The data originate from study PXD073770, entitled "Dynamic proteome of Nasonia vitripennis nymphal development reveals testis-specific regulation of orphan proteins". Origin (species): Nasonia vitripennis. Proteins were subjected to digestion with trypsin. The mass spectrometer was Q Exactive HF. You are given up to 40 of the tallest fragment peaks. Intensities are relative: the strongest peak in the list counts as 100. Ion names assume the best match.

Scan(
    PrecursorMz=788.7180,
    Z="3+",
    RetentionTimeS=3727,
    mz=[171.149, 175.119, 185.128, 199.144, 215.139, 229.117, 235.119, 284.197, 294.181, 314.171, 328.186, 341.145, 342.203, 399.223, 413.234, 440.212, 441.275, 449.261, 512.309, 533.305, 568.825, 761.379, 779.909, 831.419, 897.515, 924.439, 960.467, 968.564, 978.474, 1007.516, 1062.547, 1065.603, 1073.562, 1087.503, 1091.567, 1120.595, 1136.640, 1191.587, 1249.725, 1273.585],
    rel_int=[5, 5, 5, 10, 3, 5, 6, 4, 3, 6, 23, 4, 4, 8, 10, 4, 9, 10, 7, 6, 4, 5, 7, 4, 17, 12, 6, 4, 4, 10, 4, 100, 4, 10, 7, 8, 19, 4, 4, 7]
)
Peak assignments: 761.38 = y6, 924.44 = y7 +Y, 1087.50 = y8 +Y, 1273.59 = y9 +W, 235.12 = b2 +HP, 978.47 = b8, 1091.57 = b9 +L, 960.47 = b8-H2O, 1073.56 = b9-H2O
Best candidate: HPLQNTWTLWYYEQDKNK [90%]
Mods: none
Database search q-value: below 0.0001
Likely co-fragmented peptide: VVEIAPAPTLNPTVR [z=2] - 175.12 = y1, 199.14 = b2, 328.19 = b3, 512.31 = b5, 897.52 = y8, 1065.60 = y10, 1136.64 = y11, 1249.73 = y12